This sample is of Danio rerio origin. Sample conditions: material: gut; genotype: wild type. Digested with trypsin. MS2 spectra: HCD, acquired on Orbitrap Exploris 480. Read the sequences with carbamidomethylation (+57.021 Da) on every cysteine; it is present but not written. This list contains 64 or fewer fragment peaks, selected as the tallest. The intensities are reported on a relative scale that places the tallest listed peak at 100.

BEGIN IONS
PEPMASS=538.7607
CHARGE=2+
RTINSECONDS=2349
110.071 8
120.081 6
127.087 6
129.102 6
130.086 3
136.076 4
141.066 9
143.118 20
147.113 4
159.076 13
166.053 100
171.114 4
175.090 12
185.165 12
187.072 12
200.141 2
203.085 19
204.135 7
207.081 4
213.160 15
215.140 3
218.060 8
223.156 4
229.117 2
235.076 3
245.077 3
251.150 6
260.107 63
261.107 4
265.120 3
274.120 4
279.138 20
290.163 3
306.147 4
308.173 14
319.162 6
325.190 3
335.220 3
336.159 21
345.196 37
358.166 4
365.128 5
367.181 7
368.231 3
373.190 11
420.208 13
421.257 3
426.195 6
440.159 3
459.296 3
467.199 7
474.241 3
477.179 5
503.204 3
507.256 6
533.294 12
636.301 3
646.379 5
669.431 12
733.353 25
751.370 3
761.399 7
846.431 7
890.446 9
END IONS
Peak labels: 129.10 = y1-H2O, 130.09 = y1-NH3, 147.11 = y1, 159.08 = a2, 187.07 = b2, 204.14 = y2, 319.16 = y3, 420.21 = y4, 533.29 = y5, 646.38 = y6, 761.40 = y7, 890.45 = y8
Assignment: GEEDIITDGK, probable, 90%
Modifications: none
Elemental formula: C44H73N11O20
Matched intensity: 15%
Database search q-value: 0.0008
From protein: ATP-dependent (S)-NAD(P)H-hydrate dehydratase (naxd, F1Q575)
Protein's organism: Danio rerio
Precursor neutral mass: 1075.507 Da